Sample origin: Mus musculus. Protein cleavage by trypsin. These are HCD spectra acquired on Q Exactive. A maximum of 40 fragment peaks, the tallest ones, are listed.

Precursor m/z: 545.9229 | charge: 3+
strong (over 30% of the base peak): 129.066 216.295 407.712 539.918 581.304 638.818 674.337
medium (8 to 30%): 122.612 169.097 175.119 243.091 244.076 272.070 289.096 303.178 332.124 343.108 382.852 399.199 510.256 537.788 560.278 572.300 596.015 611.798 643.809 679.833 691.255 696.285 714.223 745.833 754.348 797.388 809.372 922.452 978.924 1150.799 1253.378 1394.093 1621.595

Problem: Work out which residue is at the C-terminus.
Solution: Arginine [R].

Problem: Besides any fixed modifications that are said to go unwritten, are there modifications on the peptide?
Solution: Yes, this peptide carries carbamidomethylation on C2.

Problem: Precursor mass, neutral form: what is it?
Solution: The expression (m/z − 1.00728) × 3 evaluates to 1634.747 Da.

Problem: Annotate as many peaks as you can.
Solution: y1 (175.119), b2-NH3 (272.070), b2 (289.096), y2 (303.178), b3-NH3 (343.108), y6-NH3²⁺ (399.199), y6²⁺ (407.712), y8²⁺ (537.788), prec-H2O³⁺ (539.918), y9-H2O²⁺ (572.300), y9²⁺ (581.304), y10²⁺ (638.818), y11²⁺ (674.337), b6-H2O (691.255), y12-NH3²⁺ (745.833), y12²⁺ (754.348), y6-NH3 (797.388)

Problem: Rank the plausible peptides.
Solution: QC[+57.0215]ADSFIPREEQR - 99%

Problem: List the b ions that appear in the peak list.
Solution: b2.

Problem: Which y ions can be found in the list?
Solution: y1, y2, y6, y8, y9, y10, y11 and y12.

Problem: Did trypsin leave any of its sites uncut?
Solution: No cut occurred after R9, so the count is 1.